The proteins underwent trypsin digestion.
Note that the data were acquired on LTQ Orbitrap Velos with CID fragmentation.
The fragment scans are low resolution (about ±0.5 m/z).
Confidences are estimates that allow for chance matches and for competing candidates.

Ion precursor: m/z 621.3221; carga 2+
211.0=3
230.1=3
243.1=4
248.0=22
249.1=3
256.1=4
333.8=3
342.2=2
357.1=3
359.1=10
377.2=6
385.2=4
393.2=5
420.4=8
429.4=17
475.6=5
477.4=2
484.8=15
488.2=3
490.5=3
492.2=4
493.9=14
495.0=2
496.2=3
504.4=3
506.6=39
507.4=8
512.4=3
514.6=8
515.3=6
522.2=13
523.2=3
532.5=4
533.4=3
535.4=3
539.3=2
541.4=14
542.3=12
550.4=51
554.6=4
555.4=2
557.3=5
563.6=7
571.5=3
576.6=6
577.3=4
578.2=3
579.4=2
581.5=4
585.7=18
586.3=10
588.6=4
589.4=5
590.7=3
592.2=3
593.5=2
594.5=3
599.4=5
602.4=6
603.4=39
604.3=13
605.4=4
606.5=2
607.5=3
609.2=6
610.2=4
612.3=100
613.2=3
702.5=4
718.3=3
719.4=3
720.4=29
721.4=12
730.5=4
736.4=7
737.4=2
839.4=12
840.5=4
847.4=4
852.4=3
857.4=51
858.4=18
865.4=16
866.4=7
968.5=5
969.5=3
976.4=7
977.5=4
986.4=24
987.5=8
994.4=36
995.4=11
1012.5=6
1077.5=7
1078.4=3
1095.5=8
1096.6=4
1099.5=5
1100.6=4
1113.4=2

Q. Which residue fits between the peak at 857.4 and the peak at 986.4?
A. The distance between the peaks is 129.0, which fits the residue mass of glutamate (E), 129.0.

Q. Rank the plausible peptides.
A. AALEHTLEETK [0.99]

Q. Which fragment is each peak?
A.
230.1  y2-H2O+
248.0  y2+
256.1  b3+
357.1  a4+
359.1  y3-H2O+
377.2  y3+
385.2  b4+
420.4  y7-H2O++
429.4  y7++
484.8  y8-H2O++
488.2  y4-H2O+
493.9  y8++
522.2  b5+
523.2  b5+ isotope
541.4  y9-H2O++
550.4  y9++
585.7  y10++
612.3  precursor-H2O++
718.3  b7-H2O+
720.4  y6+
721.4  y6+ isotope
736.4  b7+
737.4  b7+ isotope
839.4  y7-H2O+
840.5  y7-H2O+ isotope
847.4  b8-H2O+
857.4  y7+
858.4  y7+ isotope
865.4  b8+
866.4  b8+ isotope
968.5  y8-H2O+
976.4  b9-H2O+
977.5  b9-H2O+ isotope
986.4  y8+
987.5  y8+ isotope
994.4  b9+
995.4  b9+ isotope
1077.5  b10-H2O+
1078.4  b10-H2O+ isotope
1095.5  b10+
1096.6  b10+ isotope
1099.5  y9+
1100.6  y9+ isotope

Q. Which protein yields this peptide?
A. Keratin, type I cytoskeletal 20 (A0A8D1D8N6), residues 314 to 324 (not unique: other genes encoding it, 2).

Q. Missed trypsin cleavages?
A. Zero missed sites.

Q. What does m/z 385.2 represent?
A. m/z 385.2 is identified as b4+, representing the first 4 residues (AALE), charge 1+.

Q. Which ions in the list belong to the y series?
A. y2, y3, y6, y7, y8, y9 and y10.